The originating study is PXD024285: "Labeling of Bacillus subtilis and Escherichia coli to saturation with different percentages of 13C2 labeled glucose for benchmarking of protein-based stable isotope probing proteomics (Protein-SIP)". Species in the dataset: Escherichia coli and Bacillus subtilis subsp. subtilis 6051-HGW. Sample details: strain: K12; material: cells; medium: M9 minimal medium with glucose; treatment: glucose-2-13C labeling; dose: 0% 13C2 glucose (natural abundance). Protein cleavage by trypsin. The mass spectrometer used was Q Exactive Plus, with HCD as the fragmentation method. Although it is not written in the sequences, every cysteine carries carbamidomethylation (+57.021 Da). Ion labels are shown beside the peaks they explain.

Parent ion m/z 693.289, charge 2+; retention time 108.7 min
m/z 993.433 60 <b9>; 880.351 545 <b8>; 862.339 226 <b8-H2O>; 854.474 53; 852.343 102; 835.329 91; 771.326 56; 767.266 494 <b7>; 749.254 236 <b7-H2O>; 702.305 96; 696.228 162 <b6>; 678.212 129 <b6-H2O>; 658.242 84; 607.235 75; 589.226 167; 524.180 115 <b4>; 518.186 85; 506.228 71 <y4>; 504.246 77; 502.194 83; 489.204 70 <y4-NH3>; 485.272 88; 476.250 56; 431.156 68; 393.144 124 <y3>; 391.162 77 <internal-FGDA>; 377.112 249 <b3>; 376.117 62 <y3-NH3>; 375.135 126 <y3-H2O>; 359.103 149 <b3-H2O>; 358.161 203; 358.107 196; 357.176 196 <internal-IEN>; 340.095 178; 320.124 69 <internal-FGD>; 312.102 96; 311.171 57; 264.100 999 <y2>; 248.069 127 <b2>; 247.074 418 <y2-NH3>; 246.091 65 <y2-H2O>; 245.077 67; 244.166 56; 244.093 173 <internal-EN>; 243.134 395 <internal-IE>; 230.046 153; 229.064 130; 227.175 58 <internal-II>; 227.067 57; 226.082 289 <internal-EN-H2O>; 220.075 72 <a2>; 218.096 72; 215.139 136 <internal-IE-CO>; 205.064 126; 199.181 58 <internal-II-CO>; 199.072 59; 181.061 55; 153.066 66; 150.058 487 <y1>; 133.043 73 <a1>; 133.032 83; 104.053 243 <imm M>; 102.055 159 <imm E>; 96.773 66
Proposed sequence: CSEFGDAIIENM
Match confidence: 0.99
Modifications: only the fixed ones | Calculated mass: 1384.5639 Da | Bonds covered: 9 of 11 | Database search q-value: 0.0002 | Protein: Isocitrate dehydrogenase [NADP] (icd, P08200) | Organism: Escherichia coli | Order not fixed by the main ion series: C1-S2, G5-D6